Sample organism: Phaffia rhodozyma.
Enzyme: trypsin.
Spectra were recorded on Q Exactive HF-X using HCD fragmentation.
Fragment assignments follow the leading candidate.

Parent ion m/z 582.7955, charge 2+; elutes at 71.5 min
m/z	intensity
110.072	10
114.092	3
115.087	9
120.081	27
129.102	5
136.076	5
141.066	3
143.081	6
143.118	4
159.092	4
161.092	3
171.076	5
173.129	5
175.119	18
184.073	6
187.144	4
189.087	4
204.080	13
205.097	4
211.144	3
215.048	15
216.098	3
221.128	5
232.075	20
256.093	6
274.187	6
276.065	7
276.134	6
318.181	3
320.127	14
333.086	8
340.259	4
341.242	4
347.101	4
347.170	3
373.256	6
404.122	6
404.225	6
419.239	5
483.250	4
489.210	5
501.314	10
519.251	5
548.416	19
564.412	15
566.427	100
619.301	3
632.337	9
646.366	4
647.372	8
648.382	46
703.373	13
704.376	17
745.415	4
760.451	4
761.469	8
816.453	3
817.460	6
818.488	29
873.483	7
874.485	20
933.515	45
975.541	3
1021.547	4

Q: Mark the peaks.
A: y1 +R at 175.119, y2 +V at 274.187, y3 +V at 373.256, y4 +Q at 501.314, y5 +F at 648.382, y6 +I at 761.469, y7 +G at 818.488, y8 +D at 933.515, b2 +AC[Carbamidomethyl] at 232.075, b3 +D at 347.101, b4 +G at 404.122, a2 at 204.080, int. GIF at 318.181, int. C[Carbamidomethyl]DG at 333.086, Imm-F at 120.081

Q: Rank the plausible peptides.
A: AC[Carbamidomethyl]DGIFQVVR
Chance of being right: 0.99
Further peaks fit a co-eluting peptide: AAFGLALDTQR, 2+, precursor 581.81. Ions: b2 at 143.081, b4 at 347.170, y3 at 404.225, y4 at 519.251, y5 at 632.337, y6 at 703.373, y7 at 816.453, y8 at 873.483